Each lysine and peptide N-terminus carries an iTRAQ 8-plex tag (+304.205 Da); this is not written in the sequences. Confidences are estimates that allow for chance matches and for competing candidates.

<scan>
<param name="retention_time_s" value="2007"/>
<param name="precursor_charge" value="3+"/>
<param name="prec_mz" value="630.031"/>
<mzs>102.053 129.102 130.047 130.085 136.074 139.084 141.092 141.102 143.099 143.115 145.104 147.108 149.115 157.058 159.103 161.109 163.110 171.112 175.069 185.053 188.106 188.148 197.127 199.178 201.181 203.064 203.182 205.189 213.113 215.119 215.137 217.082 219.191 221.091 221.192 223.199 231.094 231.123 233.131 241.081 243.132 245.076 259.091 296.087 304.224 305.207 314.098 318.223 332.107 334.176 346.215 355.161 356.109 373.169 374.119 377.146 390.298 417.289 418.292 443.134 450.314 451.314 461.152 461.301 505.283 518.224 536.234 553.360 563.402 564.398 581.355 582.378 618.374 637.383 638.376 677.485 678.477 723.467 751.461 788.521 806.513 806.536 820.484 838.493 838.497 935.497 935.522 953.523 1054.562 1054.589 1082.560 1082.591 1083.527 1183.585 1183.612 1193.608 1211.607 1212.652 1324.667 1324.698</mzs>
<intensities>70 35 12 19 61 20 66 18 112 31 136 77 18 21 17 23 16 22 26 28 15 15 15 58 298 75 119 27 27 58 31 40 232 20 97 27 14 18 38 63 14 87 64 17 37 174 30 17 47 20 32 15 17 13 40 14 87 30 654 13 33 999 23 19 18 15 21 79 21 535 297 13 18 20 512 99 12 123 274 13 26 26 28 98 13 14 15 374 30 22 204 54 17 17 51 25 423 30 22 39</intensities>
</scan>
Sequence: LYGLSDEELIK
Est. probability: 0.99
Molecular formula: C72[13C]14H142N18[15N]2O26
Theoretical neutral mass: 1887.0815 Da
Cleavages seen: 10 of 10
From protein: DNA-directed RNA polymerase subunit beta (TEU_06565, A0A097QU87)
Residues: 137-147
Organism: Thermococcus eurythermalis
Order taken from the database: none
Fragment assignments: 451.314 y1, 418.292 b1, 564.398 y2, 638.376 b3, 1211.607 b8, 953.523 b6, 581.355 b2, 751.461 b4, 1082.560 b7, 723.467 a4, 677.485 y3, 390.298 a1, 245.076 internal DE, 553.360 a2, 203.064 internal SD, 102.053 E immonium, 259.091 internal EE, 241.081 internal EE-H2O, 136.074 Y immonium, 1183.612 a8, 332.107 internal SDE, 217.082 internal DE-CO, 374.119 internal DEE, 1324.698 b9, 215.137 internal EL-CO, 1054.562 a7, 314.098 internal SDE-H2O, 185.053 internal SD-H2O, 820.484 b5-H2O, 806.536 y4, 175.069 internal SD-CO, 1193.608 b8-H2O, 461.152 internal SDEE, 171.112 internal GL, 334.176 internal YGL, 221.091 internal YG, 356.109 internal DEE-H2O, 935.522 b6-H2O, 231.094 internal EE-CO, 243.132 internal EL, 373.169 internal GLSD, 838.497 b5, 788.521 y4-H2O

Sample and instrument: The origin of the sample is Thermococcus eurythermalis. Cells lysed in urea/thiourea/CHAPS, reduced, alkylated, acetone precipitated, trypsin digested, 8-plex iTRAQ labelled, pooled, SCX fractionated into 20 fractions; nano-LC C18 35 min gradient, TripleTOF 5600 IDA. Experimental condition: strain: A501; material: cells; medium: Thermococcales rich medium; genome: CP008887-CP008888. The enzyme used for digestion was trypsin. Note that the instrument was TripleTOF 5600.